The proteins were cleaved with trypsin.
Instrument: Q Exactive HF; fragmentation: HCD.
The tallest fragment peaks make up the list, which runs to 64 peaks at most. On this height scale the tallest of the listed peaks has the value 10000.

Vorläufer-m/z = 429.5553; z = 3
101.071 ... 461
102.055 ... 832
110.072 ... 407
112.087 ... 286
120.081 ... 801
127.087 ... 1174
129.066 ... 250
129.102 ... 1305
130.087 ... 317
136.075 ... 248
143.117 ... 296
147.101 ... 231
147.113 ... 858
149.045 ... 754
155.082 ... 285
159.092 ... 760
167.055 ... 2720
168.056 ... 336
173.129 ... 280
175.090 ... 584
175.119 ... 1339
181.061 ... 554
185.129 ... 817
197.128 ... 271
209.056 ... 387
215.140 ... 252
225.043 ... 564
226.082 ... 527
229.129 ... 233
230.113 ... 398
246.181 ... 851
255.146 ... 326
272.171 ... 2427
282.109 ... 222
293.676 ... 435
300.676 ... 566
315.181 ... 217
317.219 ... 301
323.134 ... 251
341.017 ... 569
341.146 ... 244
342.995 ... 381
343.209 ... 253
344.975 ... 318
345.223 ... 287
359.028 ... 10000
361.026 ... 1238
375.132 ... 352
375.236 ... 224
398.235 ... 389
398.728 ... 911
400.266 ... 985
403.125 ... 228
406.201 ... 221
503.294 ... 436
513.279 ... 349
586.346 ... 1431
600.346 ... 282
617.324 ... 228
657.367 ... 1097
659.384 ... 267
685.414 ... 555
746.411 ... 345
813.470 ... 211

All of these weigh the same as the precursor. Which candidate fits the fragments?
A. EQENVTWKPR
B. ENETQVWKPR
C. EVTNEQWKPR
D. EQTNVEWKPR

Answer: B (ENETQVWKPR). Looking at matched b and y ions, we get 5 for A, 8 for B, 5 for C and 5 for D.

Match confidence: 99%
Fragment matches:
  175.119 y1
  272.171 y2
  400.266 y3
  586.346 y4
  293.676 y4++
  685.414 y5
  343.209 y5++
  813.470 y6
  255.146 y2-NH3
  398.728 y6-NH3++
  513.279 y8-H2O++
  226.082 b2-H2O
  102.055 a1
  101.071 immonium Q
  112.087 immonium R-NH3
  159.092 immonium W